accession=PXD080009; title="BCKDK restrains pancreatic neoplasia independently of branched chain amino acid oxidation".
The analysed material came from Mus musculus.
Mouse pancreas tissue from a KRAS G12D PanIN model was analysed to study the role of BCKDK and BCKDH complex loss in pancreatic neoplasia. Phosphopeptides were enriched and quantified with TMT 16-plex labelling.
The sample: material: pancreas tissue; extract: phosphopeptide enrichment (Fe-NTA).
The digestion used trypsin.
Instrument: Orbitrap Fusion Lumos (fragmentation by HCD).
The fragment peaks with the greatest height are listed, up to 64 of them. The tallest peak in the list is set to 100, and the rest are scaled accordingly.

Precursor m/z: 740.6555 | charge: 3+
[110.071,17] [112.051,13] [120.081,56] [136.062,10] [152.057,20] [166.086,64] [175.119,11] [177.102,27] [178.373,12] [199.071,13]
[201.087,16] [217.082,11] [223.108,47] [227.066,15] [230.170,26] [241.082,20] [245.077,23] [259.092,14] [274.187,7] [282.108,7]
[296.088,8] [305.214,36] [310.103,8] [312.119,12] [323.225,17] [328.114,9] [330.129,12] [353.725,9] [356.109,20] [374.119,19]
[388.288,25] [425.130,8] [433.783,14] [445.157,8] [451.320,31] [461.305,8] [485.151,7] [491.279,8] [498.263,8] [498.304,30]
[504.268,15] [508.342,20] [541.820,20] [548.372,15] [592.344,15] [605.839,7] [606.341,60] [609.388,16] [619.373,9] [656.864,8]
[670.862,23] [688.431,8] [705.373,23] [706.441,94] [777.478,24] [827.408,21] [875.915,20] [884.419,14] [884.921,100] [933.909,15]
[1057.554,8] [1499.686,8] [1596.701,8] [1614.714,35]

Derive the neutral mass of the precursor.
M = (m/z − 1.00728) × 3 = 2218.945 Da.

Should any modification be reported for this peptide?
Yes, it carries a TMTpro tag on the N-terminus, a TMTpro tag on K1 and phosphorylation on S7.

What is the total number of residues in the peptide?
It has 13 residues.

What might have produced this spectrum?
[TMTpro]-K[TMTpro]EESEES[Phospho]EDDMGF (99%)

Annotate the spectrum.
120.081  immonium F
166.086  y1
223.108  y2
305.214  whole tag
433.783  b2^2
498.304  b3^2
541.820  b4^2
606.341  b5^2
670.862  b6^2
705.373  b7-H3PO4^2
827.408  b9-H3PO4^2
884.921  b10-H3PO4^2
933.909  b10^2

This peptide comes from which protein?
Large ribosomal subunit protein P1 (Rplp1, P47955), residues 98 to 110.

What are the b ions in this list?
b2, b3, b4, b5, b6 and b10.

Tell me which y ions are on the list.
y1 and y2.